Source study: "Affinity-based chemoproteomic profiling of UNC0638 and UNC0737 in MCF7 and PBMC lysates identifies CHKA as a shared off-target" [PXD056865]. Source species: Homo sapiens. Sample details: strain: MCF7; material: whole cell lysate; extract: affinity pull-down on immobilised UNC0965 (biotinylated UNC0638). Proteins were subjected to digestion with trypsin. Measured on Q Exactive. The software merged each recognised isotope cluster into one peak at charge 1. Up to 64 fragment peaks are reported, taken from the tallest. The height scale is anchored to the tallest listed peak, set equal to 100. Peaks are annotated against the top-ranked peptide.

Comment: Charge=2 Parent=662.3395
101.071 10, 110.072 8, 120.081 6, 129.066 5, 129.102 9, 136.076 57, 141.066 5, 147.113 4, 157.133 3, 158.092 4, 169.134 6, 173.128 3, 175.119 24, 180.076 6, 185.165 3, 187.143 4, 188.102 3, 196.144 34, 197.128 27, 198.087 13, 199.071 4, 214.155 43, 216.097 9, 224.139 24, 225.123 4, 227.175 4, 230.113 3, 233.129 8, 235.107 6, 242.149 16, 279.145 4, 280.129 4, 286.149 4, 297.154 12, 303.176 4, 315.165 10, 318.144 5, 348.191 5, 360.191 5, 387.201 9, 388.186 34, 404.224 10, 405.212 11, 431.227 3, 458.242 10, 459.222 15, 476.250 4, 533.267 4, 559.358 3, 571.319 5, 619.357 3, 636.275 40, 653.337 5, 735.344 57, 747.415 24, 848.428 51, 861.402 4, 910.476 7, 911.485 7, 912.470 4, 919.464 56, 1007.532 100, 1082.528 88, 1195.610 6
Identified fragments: 101.071 (a1); 136.076 (Y immonium); 158.092 (y1-NH3); 175.119 (y1); 214.155 (a2); 224.139 (b2-H2O); 225.123 (b2-NH3); 230.113 (TQ internal); 235.107 (YA internal); 242.149 (b2); 286.149 (y2-NH3); 303.176 (y2); 348.191 (LYA internal); 387.201 (b3-H2O); 388.186 (b3-NH3); 404.224 (y3); 405.212 (b3); 458.242 (b4-H2O); 459.222 (b4-NH3); 476.250 (b4); 533.267 (y4); 571.319 (b5-H2O); 636.275 (y5); 653.337 (prec-H2O^2); 735.344 (y6); 848.428 (y7); 919.464 (y8); 1082.528 (y9); 1195.610 (y10)
Best candidate: QLYALVCETQR
Conf.: confident
Other possibilities: none found
Cleavages seen: 10 of 10
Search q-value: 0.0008
Source protein: 28S rRNA (cytosine-C(5))-methyltransferase (NSUN5, Q96P11)
Location: 35-45
Taxon: Homo sapiens
Order not shown by the fragments: none